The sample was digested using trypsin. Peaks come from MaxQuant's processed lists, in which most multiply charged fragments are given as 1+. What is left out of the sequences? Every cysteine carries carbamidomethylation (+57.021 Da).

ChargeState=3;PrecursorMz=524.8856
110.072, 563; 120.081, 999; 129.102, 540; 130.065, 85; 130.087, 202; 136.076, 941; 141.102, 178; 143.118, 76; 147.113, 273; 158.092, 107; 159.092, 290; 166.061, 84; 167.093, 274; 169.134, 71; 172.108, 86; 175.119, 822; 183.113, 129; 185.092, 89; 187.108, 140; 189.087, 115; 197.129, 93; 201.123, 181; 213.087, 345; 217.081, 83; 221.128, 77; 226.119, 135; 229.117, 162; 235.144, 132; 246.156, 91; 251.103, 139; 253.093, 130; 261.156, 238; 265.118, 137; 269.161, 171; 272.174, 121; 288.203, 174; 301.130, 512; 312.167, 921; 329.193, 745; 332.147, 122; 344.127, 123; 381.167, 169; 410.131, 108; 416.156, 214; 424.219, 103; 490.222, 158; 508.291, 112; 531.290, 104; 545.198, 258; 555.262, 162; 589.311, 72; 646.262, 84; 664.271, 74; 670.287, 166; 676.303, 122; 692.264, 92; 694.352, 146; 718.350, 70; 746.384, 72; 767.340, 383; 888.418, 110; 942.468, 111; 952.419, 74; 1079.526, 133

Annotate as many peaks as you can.
- 120.081: immonium F
- 136.076: immonium Y
- 110.072: immonium H
- 129.102: y1-H2O
- 301.130: b2
- 767.340: y6
- 147.113: y1
- 545.198: b4
- 261.156: y2
- 416.156: b3
- 130.087: y1-NH3
- 670.287: y5
- 555.262: y4
- 344.127: internal-PDM
- 424.219: y3
- 692.264: b5
- 664.271: a5

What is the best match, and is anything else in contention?
YHDEFNPDMYNK (99%)

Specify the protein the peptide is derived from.
Elongator complex protein 5 (LOC118274715, A0A9R0DCN7, Spodoptera frugiperda), residues 59 to 70.

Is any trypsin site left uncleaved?
Zero missed sites.